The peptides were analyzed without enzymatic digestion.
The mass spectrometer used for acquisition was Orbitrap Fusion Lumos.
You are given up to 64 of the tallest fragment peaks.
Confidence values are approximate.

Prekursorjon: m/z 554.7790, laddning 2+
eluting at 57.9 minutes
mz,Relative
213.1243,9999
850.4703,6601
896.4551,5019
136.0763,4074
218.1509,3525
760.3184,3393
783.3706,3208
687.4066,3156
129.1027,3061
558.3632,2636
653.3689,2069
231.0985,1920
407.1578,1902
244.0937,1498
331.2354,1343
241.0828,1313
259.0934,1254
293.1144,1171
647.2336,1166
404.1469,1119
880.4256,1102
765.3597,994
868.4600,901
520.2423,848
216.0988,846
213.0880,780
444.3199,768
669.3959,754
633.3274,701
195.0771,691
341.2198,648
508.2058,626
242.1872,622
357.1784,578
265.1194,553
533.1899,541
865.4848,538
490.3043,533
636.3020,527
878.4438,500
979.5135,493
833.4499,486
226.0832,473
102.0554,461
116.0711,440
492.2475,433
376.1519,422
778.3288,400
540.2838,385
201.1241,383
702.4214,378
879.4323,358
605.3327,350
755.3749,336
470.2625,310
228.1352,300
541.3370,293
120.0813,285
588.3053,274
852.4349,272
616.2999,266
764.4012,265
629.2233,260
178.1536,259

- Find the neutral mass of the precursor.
  With 1.00728 as the proton mass, (m/z − 1.00728) × 2 = 1107.543 Da.

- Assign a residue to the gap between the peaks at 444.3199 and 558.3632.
  That is a gap of 114.0433, so it matches asparagine (N) (residue mass 114.0429).

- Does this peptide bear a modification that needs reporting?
  No reportable modification.

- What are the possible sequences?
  {"EEYENLLKA": "99%"}

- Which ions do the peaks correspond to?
  218.1509 y2 | 331.2354 y3 | 444.3199 y4 | 558.3632 y5 | 687.4066 y6 | 850.4703 y7 | 979.5135 y8 | 259.0934 b2 | 778.3288 b6 | 201.1241 y2-NH3 | 541.3370 y5-NH3 | 669.3959 y6-H2O | 833.4499 y7-NH3 | 241.0828 b2-H2O | 404.1469 b3-H2O | 533.1899 b4-H2O | 647.2336 b5-H2O | 760.3184 b6-H2O | 102.0554 a1 | 231.0985 a2 | 228.1352 int. NL | 242.1872 int. LK | 265.1194 int. EY-CO | 293.1144 int. EY | 341.2198 int. NLL | 357.1784 int. ENL | 470.2625 int. ENLL | 520.2423 int. YENL | 136.0763 imm(Y)
Further peaks fit a co-eluting peptide: NEYTKFIPP/2 at m/z 554.79, with 116.0711 y1 | 213.1243 y2 | 244.0937 b2 | 407.1578 b3 | 508.2058 b4 | 636.3020 b5 | 702.4214 y6 | 783.3706 b6 | 865.4848 y7 | 896.4551 b7